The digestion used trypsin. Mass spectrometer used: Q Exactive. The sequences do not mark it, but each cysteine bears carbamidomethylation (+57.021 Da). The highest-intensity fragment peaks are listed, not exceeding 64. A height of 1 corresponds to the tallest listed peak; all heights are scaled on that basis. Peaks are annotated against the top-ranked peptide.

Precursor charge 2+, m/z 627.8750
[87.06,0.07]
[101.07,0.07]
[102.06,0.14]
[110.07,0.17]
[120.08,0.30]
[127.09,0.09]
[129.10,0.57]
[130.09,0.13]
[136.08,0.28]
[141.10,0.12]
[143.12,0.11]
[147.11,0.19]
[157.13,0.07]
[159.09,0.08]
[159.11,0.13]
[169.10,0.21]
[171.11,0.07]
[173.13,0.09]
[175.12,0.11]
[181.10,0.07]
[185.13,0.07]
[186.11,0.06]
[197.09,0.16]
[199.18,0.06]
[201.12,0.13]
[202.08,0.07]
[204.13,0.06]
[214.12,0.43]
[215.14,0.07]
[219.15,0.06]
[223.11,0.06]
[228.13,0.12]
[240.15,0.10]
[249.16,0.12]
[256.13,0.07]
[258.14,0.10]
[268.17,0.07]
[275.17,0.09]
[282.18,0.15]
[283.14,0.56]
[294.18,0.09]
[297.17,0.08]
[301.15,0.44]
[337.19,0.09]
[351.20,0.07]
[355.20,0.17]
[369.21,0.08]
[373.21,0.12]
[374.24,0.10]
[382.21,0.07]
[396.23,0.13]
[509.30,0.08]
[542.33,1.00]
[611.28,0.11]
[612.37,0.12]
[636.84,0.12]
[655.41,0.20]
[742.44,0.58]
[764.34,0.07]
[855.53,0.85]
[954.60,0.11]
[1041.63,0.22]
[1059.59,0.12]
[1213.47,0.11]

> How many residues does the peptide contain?
Residues: 12.

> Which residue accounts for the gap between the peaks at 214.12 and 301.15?
The spacing of 87.03 matches serine (S), whose residue mass is 87.03.

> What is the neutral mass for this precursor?
First m/z − 1.00728, then × 2: 1253.735 Da.

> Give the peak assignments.
y(1)+ +K: 147.11
y(2)+ +Q: 275.17
y(3)+ +V: 374.24
y(5)+ +PA: 542.33
y(6)+ +L: 655.41
y(7)+ +S: 742.44
y(8)+ +L: 855.53
y(9)+ +V: 954.60
y(10)+ +S: 1041.63
b(2)+ +VN: 214.12
b(3)+ +S: 301.15
y(1)-H2O+: 129.10
y(1)-NH3+: 130.09
y(2)-NH3+: 258.14
b(2)-NH3+: 197.09
b(3)-H2O+: 283.14
b(4)-H2O+: 382.21
internal-PA-CO: 141.10
internal-AV-CO: 143.12
internal-PA: 169.10
internal-AV: 171.11
internal-LS-CO: 173.13
internal-LS: 201.12
internal-NS: 202.08
internal-VQ: 228.13
internal-PAV: 268.17
internal-LPA: 282.18
internal-SLPA: 369.21
immonium N: 87.06
immonium Q: 101.07

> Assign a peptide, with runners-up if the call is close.
VNSVLSLPAVQK
Chance of being right: 99%